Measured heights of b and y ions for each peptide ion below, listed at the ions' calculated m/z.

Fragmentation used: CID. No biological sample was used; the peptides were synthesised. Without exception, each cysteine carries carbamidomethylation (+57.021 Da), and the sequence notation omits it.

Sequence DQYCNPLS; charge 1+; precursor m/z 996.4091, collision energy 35
316.187 2 y3
407.156 9 b3
430.230 9 y4
567.187 6 b4
590.260 31 y5
681.230 49 b5
753.324 17 y6
778.282 9 b6
881.382 4 y7
891.367 100 b7

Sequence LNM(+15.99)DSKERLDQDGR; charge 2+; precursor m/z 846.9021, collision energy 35
347.167 3 y3
375.170 1 b3
417.687 1 b7++
475.226 53 y4
490.197 4 b4
494.744 1 y8++
495.737 1 b8++
577.229 2 b5
590.253 5 y5
602.307 100 y10++
659.821 3 y11++
703.337 9 y6
705.324 2 b6
733.339 6 y12++
759.846 1 b13++
790.360 6 y13++
834.366 9 b7
859.438 6 y7
988.481 3 y8
990.467 2 b8
1103.551 7 b9
1116.576 1 y9
1203.608 5 y10
1218.578 48 b10
1346.637 3 b11
1461.664 88 b12
1518.685 2 b13

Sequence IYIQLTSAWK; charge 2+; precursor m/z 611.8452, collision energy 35
277.155 46 b2
333.192 8 y2
353.200 1 y6++
390.239 16 b3
404.229 8 y3
417.229 1 y7++
473.771 31 y8++
491.261 28 y4
518.297 14 b4
555.303 4 y9++
592.309 38 y5
631.381 14 b5
705.393 33 y6
732.429 13 b6
819.461 2 b7
833.452 55 y7
890.498 6 b8
946.536 100 y8
1076.578 28 b9
1109.599 6 y9

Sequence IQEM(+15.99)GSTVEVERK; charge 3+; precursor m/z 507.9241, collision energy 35
147.113 1 y1
152.111 1 y2++
242.150 9 b2
266.166 1 y4++
303.214 3 y2
330.687 1 y5++
371.193 2 b3
380.222 1 y6++
430.745 1 y7++
432.257 2 y3
474.261 1 y8++
518.228 1 b4
531.325 2 y4
575.249 1 b5
576.290 8 y10++
640.811 100 y11++
660.367 3 y5
662.281 1 b6
688.330 1 b12++
704.840 22 y12++
759.436 1 y6
763.329 1 b7
860.484 1 y7
862.398 1 b8
947.516 1 y8
991.440 1 b9
1004.537 1 y9
1090.509 1 b10

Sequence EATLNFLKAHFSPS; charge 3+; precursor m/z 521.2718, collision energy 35
201.087 3 b2
203.103 100 y2
290.135 5 y3
302.135 1 b3
387.201 12 y7++
415.219 1 b4
437.203 5 y4
443.743 4 y8++
459.258 1 b8++
494.777 7 b9++
563.306 3 b10++
574.262 56 y5
574.298 56 y10++
630.840 29 y11++
636.840 4 b11++
645.299 2 y6
680.356 27 b12++
681.364 59 y12++
716.883 1 y13++
728.883 25 b13++
773.394 3 y7
789.414 1 b7
886.478 1 y8
917.509 1 b8

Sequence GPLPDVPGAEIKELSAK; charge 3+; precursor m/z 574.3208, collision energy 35
155.081 1 b2
209.637 1 y4++
218.150 1 y2
268.166 5 b3
305.182 1 y3
338.205 1 y6++
365.218 1 b4
394.747 1 y7++
418.266 1 y4
459.269 1 y8++
480.245 1 b5
494.787 1 y9++
523.298 6 y10++
547.309 1 y5
571.824 1 y11++
579.314 1 b6
587.827 1 b12++
621.359 3 y12++
652.348 1 b13++
675.404 1 y6
676.366 1 b7
678.872 2 y13++
727.398 100 y14++
733.388 1 b8
752.406 1 b15++
783.940 4 y15++
787.925 1 b16++
788.488 1 y7
804.425 1 b9
917.530 1 y8
933.468 1 b10
988.567 1 y9
1045.589 1 y10
1046.552 1 b11
1142.642 1 y11
1241.710 1 y12

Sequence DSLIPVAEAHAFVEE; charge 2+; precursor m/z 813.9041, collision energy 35
277.103 3 y2
316.150 13 b3
376.171 3 y3
429.234 19 b4
466.211 1 y8++
501.730 1 y9++
517.269 1 b10++
523.240 1 y4
526.287 1 b5
551.264 1 y10++
552.788 1 b11++
594.277 1 y5
599.791 8 y11++
625.356 2 b6
626.322 2 b12++
656.333 4 y12++
675.856 3 b13++
696.393 3 b7
712.875 1 y13++
731.336 6 y6
740.378 23 b14++
756.391 1 y14++
802.373 2 y7
825.435 1 b8
896.472 1 b9
931.416 4 y8
1002.453 5 y9
1033.531 1 b10
1101.521 1 y10
1104.568 2 b11
1198.574 100 y11
1251.637 11 b12
1311.658 2 y12
1350.705 16 b13
1424.742 1 y13
1479.748 1 b14

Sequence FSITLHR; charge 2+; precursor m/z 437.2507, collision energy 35
175.119 12 y1
235.108 24 b2
263.658 3 y4++
312.178 29 y2
320.200 55 y5++
348.192 2 b3
350.195 1 b6++
363.716 40 y6++
425.262 33 y3
449.239 5 b4
526.310 100 y4
562.324 3 b5
639.394 64 y5
699.382 13 b6
726.426 19 y6

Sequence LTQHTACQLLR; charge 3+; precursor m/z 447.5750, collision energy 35
175.119 10 y1
201.147 5 y3++
215.139 22 b2
265.176 2 y4++
288.203 17 y2
291.156 2 b5++
326.674 13 b6++
343.198 2 b3
345.192 17 y5++
380.710 4 y6++
401.287 24 y3
406.690 14 b7++
431.234 13 y7++
470.719 12 b8++
480.257 4 b4
499.764 13 y8++
527.261 11 b9++
529.346 26 y4
563.793 51 y9++
581.304 4 b5
583.803 4 b10++
614.317 100 y10++
652.341 12 b6
689.376 16 y5
760.413 3 y6
812.372 2 b7
861.461 3 y7
940.431 1 b8
998.520 1 y8
1053.515 1 b9

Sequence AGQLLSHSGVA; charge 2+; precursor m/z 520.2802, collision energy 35
189.123 1 y2
246.145 1 y3
257.124 3 b3
279.138 1 y6++
333.177 2 y4
354.195 1 b7++
370.208 5 b4
392.222 1 y8++
426.222 8 b9++
456.251 3 y9++
470.236 5 y5
475.756 100 b10++
483.293 9 b5
484.762 4 y10++
557.268 13 y6
570.325 2 b6
670.352 11 y7
707.383 5 b7
783.436 6 y8
794.416 2 b8
851.437 27 b9
911.495 1 y9
950.505 5 b10
968.516 1 y10